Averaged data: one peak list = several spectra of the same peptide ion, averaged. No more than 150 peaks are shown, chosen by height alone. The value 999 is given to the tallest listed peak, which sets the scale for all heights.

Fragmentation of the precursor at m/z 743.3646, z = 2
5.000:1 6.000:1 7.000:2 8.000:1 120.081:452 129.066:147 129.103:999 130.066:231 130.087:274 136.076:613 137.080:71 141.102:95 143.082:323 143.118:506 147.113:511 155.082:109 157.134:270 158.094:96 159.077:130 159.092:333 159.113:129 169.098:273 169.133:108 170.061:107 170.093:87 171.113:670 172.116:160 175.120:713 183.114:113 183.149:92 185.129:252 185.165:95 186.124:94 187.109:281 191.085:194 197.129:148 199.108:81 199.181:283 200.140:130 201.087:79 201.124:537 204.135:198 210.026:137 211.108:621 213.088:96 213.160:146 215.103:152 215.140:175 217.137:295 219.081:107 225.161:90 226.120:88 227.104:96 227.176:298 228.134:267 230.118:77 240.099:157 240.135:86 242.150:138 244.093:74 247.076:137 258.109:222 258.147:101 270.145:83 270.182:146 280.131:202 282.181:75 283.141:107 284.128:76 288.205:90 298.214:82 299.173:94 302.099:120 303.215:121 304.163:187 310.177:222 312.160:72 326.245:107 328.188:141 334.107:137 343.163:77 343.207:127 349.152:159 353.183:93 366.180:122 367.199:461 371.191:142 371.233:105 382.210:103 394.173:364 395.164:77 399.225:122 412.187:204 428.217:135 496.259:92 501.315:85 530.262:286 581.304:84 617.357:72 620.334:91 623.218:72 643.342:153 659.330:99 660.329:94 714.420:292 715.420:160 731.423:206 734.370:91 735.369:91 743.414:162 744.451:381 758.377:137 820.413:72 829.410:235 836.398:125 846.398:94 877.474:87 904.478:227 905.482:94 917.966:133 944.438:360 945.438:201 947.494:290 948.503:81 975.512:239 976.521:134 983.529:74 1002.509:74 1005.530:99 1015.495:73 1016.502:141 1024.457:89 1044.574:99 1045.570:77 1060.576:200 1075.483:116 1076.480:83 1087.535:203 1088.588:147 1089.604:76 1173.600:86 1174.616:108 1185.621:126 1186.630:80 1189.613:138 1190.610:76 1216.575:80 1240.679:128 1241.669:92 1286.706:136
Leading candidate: LNSNLDADLYGYK (confidence 0.99)
Elemental formula: C66H100N16O23 | Monoisotopic mass: 1484.7147 Da | Matched intensity: 23% | Order not fixed by the main ion series: L1-N2, S3-L5
Explained peaks: y1 at 147.113 | y2 at 310.177 | y3 at 367.199 | y4 at 530.262 | y5 at 643.342 | y6 at 758.377 | y7 at 829.410 | y8 at 944.438 | b2 at 228.134 | y1-H2O at 129.103 | y1-NH3 at 130.087 | b2-NH3 at 211.108 | b4-NH3 at 412.187 | a2 at 200.140 | int(DAD) at 302.099 | int(NLD) at 343.163 | Imm-Y at 136.076 | Imm-Y isotope at 137.080 | y8 isotope at 945.438

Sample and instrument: Sample organism: Escherichia coli. Fragmentation by HCD.